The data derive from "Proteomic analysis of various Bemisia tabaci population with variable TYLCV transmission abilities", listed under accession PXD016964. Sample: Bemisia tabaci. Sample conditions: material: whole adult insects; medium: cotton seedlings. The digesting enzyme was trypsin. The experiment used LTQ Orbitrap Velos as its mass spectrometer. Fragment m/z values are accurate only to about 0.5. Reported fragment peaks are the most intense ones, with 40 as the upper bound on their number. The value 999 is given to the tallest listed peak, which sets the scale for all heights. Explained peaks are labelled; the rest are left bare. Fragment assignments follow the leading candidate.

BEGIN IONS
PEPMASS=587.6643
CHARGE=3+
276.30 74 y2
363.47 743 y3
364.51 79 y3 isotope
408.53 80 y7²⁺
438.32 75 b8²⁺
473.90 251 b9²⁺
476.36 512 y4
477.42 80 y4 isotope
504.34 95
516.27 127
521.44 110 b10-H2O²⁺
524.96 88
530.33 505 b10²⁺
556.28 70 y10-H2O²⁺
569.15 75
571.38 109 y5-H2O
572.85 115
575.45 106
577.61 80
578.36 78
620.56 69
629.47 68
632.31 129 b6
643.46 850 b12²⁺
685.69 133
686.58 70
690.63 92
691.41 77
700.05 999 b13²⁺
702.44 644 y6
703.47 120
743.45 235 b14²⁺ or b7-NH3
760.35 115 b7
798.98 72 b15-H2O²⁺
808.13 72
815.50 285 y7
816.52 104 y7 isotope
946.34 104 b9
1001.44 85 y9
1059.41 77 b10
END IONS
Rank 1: GAKVEFQDALLLLSEK
P(correct): 99%
Mods: none
Mass error: -0.5 ppm
Cleavages seen: 8 of 15
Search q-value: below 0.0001
From protein: Heat shock protein 60 (BEMITA_LOCUS8461, A0A7S5HG04)
Organism: Bemisia tabaci
Neutral mass: 1759.971 Da
Residues whose order the peaks leave open: G1-F6, E15-K16